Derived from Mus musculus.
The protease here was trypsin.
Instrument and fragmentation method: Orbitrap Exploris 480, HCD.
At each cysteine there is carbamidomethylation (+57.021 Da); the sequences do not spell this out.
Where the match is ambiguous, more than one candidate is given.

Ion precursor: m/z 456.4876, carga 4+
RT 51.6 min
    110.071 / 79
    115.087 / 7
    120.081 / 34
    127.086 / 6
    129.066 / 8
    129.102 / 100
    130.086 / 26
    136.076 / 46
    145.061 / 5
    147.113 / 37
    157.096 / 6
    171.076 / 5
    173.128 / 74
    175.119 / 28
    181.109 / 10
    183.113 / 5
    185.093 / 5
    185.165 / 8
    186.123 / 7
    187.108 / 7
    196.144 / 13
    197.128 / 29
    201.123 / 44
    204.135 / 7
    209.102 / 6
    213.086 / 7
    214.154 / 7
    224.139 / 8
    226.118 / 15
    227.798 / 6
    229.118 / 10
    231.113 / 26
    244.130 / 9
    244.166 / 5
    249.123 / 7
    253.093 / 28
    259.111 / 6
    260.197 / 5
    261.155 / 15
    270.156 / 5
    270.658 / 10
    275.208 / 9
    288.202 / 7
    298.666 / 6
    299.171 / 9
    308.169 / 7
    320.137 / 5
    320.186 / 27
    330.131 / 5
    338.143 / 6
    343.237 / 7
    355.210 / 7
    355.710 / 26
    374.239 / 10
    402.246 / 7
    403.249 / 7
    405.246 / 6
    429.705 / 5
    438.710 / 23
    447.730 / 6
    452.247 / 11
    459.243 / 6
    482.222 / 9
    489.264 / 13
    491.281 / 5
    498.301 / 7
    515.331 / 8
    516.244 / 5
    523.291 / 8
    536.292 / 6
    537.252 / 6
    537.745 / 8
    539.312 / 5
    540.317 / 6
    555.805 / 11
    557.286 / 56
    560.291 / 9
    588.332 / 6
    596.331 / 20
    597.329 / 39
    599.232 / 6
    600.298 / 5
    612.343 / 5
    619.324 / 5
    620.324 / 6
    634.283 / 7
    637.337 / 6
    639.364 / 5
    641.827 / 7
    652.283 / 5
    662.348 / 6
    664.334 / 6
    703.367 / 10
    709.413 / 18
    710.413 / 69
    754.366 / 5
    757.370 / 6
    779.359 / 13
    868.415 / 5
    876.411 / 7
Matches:
1. QLVEAHEQGKDVDLNK: probable
Modified residues: none
Chemical formula: C77H127N23O28
Precursor mass error: -0.4 ppm
Explained intensity: 25%
Backbone bonds with an ion: 7 of 15
Neutral mass: 1821.921 Da
Order taken from the database: Q1-A5, H6-K10
Fragment ions:
y1-H2O 129.10
immonium H 110.07
y1 147.11
y1-NH3 130.09
y2 261.16
y4 489.26
b4-H2O 452.25
y6 703.37
y3 374.24
y2-NH3 244.13
b5-H2O 523.29
b2-H2O 224.14
a2 214.15
y11^2 641.83
y5 588.33